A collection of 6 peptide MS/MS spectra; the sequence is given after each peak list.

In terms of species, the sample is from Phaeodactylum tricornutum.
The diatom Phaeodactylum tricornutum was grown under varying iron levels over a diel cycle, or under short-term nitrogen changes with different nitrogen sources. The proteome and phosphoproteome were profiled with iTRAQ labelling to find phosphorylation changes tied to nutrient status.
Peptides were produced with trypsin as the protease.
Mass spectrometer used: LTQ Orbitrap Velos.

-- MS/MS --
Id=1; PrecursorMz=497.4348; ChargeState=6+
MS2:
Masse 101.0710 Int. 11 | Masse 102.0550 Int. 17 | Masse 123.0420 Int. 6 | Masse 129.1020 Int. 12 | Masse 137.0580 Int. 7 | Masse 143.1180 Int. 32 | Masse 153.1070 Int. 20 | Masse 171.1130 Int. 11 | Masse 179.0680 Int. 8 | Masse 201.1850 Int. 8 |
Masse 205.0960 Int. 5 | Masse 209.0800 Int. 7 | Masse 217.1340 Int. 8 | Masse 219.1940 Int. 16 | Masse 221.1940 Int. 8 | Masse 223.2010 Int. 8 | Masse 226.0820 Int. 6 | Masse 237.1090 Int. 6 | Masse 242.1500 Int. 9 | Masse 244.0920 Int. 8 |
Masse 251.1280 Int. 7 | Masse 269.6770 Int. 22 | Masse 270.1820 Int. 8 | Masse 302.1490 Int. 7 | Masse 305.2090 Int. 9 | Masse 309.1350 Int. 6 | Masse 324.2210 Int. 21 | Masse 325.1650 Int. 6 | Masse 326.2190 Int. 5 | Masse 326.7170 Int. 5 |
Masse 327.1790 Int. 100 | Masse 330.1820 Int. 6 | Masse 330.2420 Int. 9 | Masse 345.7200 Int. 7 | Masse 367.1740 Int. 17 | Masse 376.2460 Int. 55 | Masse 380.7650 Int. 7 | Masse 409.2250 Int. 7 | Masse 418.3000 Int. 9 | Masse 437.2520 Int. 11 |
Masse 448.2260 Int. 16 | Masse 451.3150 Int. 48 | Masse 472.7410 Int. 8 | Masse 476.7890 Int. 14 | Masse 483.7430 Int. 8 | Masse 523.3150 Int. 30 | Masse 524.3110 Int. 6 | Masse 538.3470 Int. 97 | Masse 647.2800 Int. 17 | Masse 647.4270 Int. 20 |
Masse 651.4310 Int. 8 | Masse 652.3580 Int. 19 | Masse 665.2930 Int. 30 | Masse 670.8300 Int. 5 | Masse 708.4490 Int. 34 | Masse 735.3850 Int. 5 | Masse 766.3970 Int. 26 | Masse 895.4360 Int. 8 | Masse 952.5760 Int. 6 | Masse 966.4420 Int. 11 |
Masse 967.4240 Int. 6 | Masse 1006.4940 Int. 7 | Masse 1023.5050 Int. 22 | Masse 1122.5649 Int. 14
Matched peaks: 538.3470 y_2, 376.2460 b_1, 451.3150 y_1, 708.4490 y_4, 143.1180 internal-GL-CO, 665.2930 internal-PTGFFD, 523.3150 b_2, 766.3970 b_4, 1023.5050 b_7, 269.6770 y_2++, 652.3580 b_3, 102.0550 imm E, 476.7890 y_6++, 1122.5649 b_8, 171.1130 internal-GL, 101.0710 imm Q, 305.2090 whole tag, 242.1500 internal-IQ, 651.4310 y_3, 895.4360 b_5, 270.1820 internal-GVI, 244.0920 internal-EN, 302.1490 internal-PFG, 345.7200 y_4-H2O++, 952.5760 y_6, 226.0820 internal-EN-H2O, 326.2190 y_3++, 205.0960 internal-GF
Matches:
- (itraq8)-AFENEAGVIQPTGFFDPFGLSK(itraq8) - confident, 99%
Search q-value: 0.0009

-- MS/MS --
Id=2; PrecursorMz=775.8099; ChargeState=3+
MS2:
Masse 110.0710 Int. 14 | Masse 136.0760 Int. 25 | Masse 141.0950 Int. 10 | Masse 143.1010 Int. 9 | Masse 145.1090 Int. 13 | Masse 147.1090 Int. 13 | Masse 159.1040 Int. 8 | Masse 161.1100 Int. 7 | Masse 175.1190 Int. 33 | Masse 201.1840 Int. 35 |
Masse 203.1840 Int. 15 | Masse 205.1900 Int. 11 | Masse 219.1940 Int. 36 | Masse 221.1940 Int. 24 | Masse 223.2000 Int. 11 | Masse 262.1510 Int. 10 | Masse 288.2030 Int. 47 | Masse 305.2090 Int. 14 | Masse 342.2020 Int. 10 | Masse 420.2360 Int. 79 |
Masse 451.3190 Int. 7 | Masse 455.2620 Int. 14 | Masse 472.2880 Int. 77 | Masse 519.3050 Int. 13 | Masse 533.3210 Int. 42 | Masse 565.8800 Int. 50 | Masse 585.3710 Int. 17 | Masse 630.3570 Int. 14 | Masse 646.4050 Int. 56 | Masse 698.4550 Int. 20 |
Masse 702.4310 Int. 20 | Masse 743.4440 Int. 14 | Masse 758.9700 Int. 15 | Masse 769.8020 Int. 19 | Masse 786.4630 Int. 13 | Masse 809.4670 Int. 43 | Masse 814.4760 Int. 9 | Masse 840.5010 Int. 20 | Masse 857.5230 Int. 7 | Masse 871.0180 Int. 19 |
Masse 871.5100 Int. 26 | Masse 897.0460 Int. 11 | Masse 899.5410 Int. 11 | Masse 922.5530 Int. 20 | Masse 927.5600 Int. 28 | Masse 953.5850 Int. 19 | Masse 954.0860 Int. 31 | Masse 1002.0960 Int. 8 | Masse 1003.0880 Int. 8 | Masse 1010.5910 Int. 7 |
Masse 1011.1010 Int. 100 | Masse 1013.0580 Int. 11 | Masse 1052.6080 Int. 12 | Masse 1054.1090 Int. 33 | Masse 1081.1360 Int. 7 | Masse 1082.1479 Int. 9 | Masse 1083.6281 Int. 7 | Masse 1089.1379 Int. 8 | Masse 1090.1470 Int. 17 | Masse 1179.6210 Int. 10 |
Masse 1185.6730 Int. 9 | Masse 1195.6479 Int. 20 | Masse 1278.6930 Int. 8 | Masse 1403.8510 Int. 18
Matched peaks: 420.2360 b_1, 472.2880 y_4, 646.4050 b_3, 565.8800 y_7++, 809.4670 b_4, 533.3210 b_2, 175.1190 y_1, 954.0860 y_14++ isotope, 927.5600 b_11++, 136.0760 imm Y, 840.5010 y_12++, 702.4310 y_10++, 922.5530 b_5, 698.4550 y_6, 1195.6479 b_8, 769.8020 precursor-H2O+++, 953.5850 y_14++, 871.0180 b_10++, 1403.8510 y_10, 585.3710 y_5, 758.9700 y_11++, 305.2090 whole tag, 455.2620 y_4-NH3, 897.0460 y_13++, 262.1510 y_2, 814.4760 b_9++
Matches:
- (itraq8)-DLLYIGTDK(itraq8)LLPISR - confident, 99%
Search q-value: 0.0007

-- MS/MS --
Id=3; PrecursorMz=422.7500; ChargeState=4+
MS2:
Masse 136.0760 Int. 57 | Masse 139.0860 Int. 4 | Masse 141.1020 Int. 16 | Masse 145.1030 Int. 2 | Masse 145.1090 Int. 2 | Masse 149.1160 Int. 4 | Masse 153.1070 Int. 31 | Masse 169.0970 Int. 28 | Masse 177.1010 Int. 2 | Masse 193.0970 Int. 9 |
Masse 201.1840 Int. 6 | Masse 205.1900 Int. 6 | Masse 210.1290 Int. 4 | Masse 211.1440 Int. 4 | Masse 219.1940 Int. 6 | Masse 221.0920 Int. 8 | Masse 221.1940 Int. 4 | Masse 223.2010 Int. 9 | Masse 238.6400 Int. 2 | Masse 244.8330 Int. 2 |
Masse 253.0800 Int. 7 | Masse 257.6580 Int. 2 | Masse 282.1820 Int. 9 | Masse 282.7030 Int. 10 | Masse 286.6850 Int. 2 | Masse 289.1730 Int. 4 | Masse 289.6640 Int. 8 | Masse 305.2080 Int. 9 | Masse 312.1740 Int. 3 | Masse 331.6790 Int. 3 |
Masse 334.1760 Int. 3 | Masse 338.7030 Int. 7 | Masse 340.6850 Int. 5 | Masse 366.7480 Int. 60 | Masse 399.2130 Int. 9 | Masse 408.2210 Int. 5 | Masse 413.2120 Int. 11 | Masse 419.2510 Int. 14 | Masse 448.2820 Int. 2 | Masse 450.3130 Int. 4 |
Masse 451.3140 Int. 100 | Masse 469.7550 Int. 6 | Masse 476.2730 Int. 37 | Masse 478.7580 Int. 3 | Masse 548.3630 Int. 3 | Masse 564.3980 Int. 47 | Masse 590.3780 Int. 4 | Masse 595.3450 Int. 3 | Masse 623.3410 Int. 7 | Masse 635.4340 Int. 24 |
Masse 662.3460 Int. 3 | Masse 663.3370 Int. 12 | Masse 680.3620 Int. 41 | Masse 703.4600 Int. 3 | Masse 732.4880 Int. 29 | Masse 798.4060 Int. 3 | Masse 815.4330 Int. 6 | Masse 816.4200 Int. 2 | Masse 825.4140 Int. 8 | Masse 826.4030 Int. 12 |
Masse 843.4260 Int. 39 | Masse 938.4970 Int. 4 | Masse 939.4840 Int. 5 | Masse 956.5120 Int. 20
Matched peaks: 451.3140 y_1, 366.7480 y_4++, 136.0760 imm Y, 564.3980 y_2, 680.3620 b_4, 843.4260 b_5, 476.2730 b_2, 732.4880 y_4, 169.0970 internal-PA, 635.4340 y_3, 956.5120 b_6, 141.1020 internal-PA-CO, 419.2510 b_1, 826.4030 b_5-NH3, 663.3370 b_4-NH3, 282.7030 y_2++, 193.0970 internal-GY-CO, 305.2080 whole tag, 221.0920 internal-GY, 825.4140 b_5-H2O, 623.3410 b_3, 815.4330 a_5, 939.4840 b_6-NH3, 211.1440 internal-LP, 938.4970 b_6-H2O, 334.1760 internal-GYL, 662.3460 b_4-H2O, 595.3450 a_3, 448.2820 a_2
Matches:
- (itraq8)-NGFGYLPALK(itraq8) - fairly confident, 90%
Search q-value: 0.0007

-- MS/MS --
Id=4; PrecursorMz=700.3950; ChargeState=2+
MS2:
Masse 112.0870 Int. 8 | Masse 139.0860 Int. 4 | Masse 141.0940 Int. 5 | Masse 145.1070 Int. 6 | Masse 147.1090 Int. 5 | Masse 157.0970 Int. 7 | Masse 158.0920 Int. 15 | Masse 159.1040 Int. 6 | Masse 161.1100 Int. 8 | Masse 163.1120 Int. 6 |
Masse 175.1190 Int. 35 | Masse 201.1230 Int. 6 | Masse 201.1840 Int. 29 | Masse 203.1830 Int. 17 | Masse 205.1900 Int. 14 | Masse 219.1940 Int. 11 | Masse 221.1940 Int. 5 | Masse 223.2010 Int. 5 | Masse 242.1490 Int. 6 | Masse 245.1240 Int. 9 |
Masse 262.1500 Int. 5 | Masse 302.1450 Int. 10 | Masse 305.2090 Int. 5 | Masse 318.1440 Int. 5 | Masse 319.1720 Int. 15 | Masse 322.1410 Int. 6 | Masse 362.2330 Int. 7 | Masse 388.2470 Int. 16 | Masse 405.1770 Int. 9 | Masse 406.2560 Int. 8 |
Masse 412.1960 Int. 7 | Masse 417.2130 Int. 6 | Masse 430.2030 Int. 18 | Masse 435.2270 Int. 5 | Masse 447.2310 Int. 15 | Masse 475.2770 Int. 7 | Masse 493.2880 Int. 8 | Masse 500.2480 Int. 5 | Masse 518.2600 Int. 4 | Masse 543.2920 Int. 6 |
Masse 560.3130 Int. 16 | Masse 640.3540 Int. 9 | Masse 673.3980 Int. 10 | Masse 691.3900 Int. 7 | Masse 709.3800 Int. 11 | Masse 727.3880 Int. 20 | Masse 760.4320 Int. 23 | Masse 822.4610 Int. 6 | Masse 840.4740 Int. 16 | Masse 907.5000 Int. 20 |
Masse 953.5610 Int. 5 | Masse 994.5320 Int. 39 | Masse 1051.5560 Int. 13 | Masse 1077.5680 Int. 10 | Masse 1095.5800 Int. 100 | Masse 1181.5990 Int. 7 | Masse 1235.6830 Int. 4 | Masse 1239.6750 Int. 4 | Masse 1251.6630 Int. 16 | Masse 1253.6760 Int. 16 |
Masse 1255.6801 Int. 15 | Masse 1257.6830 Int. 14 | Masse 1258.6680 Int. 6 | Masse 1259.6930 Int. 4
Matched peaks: 994.5320 y_9, 175.1190 y_1, 760.4320 y_7, 727.3880 b_4, 907.5000 y_8, 430.2030 y_4-NH3, 560.3130 y_5, 840.4740 b_5, 319.1720 y_3, 158.0920 y_1-NH3, 447.2310 y_4, 709.3800 b_4-H2O, 673.3980 y_6, 302.1450 y_3-NH3, 245.1240 y_2-NH3, 640.3540 b_3, 406.2560 b_1, 493.2880 b_2, 112.0870 imm R-NH3, 475.2770 b_2-H2O, 691.3900 precursor-H2O++, 322.1410 internal-SFS, 242.1490 internal-LQ, 822.4610 b_5-H2O, 201.1230 internal-SL, 543.2920 y_5-NH3, 953.5610 b_6, 262.1500 y_2
Matches:
- (itraq8)-TSFSLLQGSR - confident, 99%
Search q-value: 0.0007

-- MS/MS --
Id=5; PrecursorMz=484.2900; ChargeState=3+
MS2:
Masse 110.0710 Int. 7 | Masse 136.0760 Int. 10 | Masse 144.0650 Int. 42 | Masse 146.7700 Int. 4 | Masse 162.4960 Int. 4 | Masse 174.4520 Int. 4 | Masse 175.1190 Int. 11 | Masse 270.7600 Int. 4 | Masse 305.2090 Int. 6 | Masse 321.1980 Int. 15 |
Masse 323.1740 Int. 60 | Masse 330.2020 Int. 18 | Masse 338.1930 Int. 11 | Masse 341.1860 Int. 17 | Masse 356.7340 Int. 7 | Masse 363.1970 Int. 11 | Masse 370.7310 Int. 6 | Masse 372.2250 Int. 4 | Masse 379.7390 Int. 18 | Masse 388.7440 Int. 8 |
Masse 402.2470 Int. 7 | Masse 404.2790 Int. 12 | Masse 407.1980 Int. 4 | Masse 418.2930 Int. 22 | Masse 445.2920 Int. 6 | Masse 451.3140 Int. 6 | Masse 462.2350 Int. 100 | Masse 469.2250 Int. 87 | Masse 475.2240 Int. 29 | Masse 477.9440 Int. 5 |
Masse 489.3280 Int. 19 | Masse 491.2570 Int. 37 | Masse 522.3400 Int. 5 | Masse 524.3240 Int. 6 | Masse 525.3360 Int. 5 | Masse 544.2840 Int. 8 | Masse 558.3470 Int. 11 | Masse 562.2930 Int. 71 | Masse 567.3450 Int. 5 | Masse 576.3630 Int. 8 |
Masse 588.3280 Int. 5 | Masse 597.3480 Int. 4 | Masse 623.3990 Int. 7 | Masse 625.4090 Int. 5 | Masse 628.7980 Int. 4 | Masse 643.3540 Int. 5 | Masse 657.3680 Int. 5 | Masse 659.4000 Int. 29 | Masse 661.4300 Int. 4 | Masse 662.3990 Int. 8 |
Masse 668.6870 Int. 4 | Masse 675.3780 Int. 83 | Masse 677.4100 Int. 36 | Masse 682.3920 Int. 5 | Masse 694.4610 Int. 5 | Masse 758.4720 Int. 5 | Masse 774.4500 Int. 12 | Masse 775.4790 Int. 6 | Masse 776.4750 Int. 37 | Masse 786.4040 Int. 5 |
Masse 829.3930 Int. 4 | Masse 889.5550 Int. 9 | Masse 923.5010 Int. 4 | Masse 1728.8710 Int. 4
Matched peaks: 675.3780 y_6, 562.2930 y_5, 491.2570 y_4, 776.4750 b_5, 677.4100 b_4, 659.4000 b_4-H2O, 418.2930 b_1, 489.3280 b_2, 774.4500 y_7, 175.1190 y_1, 558.3470 b_3-H2O, 363.1970 y_3, 338.1930 y_6++, 889.5550 b_6, 544.2840 y_5-H2O, 576.3630 b_3, 305.2090 whole tag, 758.4720 b_5-H2O, 657.3680 y_6-H2O
Matches:
- (itraq8)-IASTVLAQTSR - confident, 99%
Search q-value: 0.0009

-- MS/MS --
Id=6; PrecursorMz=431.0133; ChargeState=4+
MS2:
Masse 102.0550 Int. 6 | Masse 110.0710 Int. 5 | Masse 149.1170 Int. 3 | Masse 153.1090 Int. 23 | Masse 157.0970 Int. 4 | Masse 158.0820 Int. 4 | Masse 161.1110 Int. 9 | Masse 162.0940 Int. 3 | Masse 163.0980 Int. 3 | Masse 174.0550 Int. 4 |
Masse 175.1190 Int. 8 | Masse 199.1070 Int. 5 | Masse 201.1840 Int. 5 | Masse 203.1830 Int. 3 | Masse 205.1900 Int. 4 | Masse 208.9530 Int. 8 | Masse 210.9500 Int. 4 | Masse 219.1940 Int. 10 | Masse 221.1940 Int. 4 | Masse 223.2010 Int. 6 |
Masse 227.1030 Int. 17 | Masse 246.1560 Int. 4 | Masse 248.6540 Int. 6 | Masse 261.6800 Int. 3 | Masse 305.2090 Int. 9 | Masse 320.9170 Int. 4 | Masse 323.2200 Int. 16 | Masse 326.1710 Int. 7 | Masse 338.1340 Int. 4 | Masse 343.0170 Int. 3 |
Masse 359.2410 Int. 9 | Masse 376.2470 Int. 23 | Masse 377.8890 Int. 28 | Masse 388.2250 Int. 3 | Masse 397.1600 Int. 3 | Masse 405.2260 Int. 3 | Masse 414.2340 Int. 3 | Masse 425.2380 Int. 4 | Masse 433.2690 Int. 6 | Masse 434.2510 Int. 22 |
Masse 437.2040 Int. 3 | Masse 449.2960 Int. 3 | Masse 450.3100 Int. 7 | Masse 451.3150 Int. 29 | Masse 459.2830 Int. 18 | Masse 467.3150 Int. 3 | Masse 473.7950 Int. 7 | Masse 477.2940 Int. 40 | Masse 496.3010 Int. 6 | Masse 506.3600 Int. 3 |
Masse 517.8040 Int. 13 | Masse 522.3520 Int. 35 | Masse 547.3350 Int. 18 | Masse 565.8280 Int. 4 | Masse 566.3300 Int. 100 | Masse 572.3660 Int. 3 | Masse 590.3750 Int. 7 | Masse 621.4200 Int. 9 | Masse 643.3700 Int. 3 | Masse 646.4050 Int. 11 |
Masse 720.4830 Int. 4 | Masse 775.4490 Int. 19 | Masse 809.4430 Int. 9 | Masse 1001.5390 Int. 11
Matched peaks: 522.3520 y_2, 451.3150 y_1, 434.2510 b_1, 775.4490 b_4, 547.3350 b_2, 646.4050 b_3, 1001.5390 b_6, 305.2090 whole tag, 621.4200 y_3, 473.7950 y_6++, 326.1710 internal-VEP, 102.0550 imm E, 720.4830 y_4, 425.2380 internal-PEVV, 261.6800 y_2++
Matches:
- (itraq8)-EIVEPEVVAK(itraq8) - confident, 99%
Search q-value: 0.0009